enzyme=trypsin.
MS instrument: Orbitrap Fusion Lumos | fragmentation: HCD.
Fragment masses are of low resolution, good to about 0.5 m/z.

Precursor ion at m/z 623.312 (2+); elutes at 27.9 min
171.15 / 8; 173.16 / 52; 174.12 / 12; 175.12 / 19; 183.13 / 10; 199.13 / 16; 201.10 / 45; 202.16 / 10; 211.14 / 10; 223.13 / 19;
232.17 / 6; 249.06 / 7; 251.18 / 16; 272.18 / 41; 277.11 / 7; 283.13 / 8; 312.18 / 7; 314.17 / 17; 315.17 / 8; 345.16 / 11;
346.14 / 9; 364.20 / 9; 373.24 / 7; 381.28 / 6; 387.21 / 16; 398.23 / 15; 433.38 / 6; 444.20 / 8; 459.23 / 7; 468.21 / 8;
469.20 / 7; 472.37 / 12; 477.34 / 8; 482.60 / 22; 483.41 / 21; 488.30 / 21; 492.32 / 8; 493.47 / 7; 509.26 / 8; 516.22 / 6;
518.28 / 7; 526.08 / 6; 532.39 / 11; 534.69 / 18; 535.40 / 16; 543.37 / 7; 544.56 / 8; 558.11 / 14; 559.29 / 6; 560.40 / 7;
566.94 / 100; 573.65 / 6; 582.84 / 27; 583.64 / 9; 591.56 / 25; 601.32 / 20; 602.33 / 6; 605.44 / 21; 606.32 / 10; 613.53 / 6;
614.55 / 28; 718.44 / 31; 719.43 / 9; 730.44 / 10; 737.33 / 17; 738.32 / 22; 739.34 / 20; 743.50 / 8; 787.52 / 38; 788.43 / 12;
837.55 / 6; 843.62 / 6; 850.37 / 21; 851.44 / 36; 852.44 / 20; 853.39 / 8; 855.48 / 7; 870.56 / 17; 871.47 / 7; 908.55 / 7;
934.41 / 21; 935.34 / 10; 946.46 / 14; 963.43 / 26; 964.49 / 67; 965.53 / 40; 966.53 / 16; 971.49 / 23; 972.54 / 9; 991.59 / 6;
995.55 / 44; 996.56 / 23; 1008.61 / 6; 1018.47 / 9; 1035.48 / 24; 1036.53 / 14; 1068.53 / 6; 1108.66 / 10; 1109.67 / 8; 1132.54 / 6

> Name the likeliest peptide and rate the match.
LPTM[Oxidation]GELTPDR [very strong, 99%]

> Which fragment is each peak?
[(566.94, "y10 2+"), (272.18, "y2-H2O"), (787.52, "y7"), (614.55, "prec-H2O 2+"), (1035.48, "y9"), (934.41, "y8"), (488.30, "y4"), (601.32, "y5"), (175.12, "y1"), (387.21, "y3"), (1036.53, "y9 13C"), (788.43, "y7 13C"), (730.44, "y6"), (211.14, "b2"), (183.13, "a2"), (935.34, "y8 13C"), (1018.47, "y9-NH3"), (518.28, "y9 2+"), (312.18, "b3"), (459.23, "b4"), (602.33, "y5 13C"), (516.22, "b5"), (1132.54, "y10")]

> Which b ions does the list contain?
b2, b3, b4 and b5.

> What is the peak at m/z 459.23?
m/z 459.23 = b4; the first 4 residues (LPTM), charge 1+.

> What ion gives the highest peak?
m/z 566.94 is identified as y10 2+, representing the last 10 residues (PTMGELTPDR), charge 2+.

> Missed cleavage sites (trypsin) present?
Missed cleavages: none.